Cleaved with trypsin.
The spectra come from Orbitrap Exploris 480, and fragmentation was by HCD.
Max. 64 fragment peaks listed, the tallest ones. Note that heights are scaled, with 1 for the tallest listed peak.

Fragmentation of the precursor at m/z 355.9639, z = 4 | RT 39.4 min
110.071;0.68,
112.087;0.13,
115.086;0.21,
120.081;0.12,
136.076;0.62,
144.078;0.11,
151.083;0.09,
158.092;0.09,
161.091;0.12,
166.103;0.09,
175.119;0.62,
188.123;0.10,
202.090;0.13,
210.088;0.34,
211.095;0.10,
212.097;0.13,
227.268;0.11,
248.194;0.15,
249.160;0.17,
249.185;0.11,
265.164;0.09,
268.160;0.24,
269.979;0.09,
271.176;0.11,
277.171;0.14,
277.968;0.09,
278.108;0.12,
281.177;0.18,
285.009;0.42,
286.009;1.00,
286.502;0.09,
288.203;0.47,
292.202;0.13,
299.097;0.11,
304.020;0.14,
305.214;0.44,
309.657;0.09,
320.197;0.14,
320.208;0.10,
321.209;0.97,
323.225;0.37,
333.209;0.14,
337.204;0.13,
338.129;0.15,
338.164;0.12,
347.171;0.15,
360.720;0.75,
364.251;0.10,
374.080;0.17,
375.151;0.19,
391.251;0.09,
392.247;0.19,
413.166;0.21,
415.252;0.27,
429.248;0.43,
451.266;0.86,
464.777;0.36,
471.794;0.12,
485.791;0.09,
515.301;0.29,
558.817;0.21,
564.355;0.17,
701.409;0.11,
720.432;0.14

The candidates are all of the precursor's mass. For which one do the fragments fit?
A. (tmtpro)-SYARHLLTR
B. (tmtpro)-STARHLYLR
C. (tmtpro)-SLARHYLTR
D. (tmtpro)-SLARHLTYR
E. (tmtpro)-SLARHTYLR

B. In terms of matched b and y ions, the counts are 4 for A, 13 for B, 3 for C, 3 for D and 6 for E.

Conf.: 0.99
Identified fragments:
175.119,y1+
288.203,y2+
451.266,y3+
564.355,y4+
701.409,y5+
464.777,y7++
515.301,y8++
392.247,b1+
720.432,b4+
360.720,b4++
429.248,b5++
286.502,b5+++
485.791,b6++
158.092,y1-NH3+
271.176,y2-NH3+
364.251,a1+
110.071,H immonium
112.087,R-NH3 immonium
136.076,Y immonium
305.214,intact tag